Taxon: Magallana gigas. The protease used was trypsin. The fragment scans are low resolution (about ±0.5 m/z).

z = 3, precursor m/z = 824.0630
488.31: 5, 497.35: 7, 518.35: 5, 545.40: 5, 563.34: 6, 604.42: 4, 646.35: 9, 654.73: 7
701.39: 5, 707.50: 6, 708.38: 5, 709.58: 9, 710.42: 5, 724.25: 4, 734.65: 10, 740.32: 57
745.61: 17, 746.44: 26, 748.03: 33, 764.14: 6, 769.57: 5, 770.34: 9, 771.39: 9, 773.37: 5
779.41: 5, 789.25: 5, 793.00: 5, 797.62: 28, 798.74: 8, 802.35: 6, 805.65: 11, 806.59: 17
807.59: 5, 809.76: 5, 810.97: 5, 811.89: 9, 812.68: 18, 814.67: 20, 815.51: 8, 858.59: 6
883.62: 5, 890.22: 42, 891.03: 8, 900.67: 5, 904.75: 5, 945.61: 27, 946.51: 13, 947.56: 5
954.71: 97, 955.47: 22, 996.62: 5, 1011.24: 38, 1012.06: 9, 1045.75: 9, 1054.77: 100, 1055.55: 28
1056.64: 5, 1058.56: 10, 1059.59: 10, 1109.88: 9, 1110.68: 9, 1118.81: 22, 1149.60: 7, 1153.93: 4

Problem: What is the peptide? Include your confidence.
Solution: YAQSLENAVWTNQFDNTANKR (99%)

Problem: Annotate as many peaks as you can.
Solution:
- y4, 488.31
- b5, 563.34
- y10 2+, 604.42
- y12 2+, 748.03
- y13 2+, 797.62
- y15 2+, 890.22
- y16-H2O 2+, 945.61
- y16 2+, 954.71
- y17 2+, 1011.24
- y18-H2O 2+, 1045.75
- y18 2+, 1054.77
- y19 2+, 1118.81

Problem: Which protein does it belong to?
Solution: Cysteine synthase 1 (CGI_10010546, K1P5D4), residues 160 to 180; it is shared, with other genes numbering 2.

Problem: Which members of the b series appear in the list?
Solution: b5.

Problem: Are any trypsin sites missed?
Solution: Number missed: 1, directly after K20.